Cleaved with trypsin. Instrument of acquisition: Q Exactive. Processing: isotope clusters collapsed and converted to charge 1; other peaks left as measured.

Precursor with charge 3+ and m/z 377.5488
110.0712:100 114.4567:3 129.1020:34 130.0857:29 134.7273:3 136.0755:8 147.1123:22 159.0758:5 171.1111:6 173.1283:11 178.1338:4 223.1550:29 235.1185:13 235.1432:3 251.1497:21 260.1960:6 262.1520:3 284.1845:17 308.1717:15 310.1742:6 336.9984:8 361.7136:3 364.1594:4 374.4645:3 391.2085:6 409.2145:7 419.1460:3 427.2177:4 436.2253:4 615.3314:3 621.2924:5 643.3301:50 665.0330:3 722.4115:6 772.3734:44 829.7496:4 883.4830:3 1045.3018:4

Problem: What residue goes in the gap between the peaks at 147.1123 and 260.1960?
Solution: They sit 113.0837 apart, and that matches leucine or isoleucine (L/I) (residue mass 113.0841).

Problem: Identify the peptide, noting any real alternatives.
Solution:
1. HIGTPHEVLK (0.99)

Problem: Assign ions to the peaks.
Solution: y1 (147.11) | y2 (260.20) | y6 (722.41) | y6++ (361.71) | b2 (251.15) | b3 (308.17) | b4 (409.21) | b6 (643.33) | b7 (772.37) | b8++ (436.23) | y1-H2O (129.10) | y1-NH3 (130.09) | b4-H2O (391.21) | b8-H2O++ (427.22) | a2 (223.16) | a6 (615.33) | internal GT (159.08) | internal IG (171.11) | internal PH (235.12) | internal PHE (364.16) | immonium H (110.07)

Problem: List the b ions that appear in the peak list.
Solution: b2, b3, b4, b6, b7 and b8.

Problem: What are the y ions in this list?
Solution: y1, y2 and y6.

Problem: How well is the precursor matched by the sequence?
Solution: From the calculated m/z, 377.5487, an error of +0.2 ppm follows.

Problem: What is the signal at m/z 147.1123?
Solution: The signal at m/z 147.1123 corresponds to y1, namely the last residue (K), charge 1+.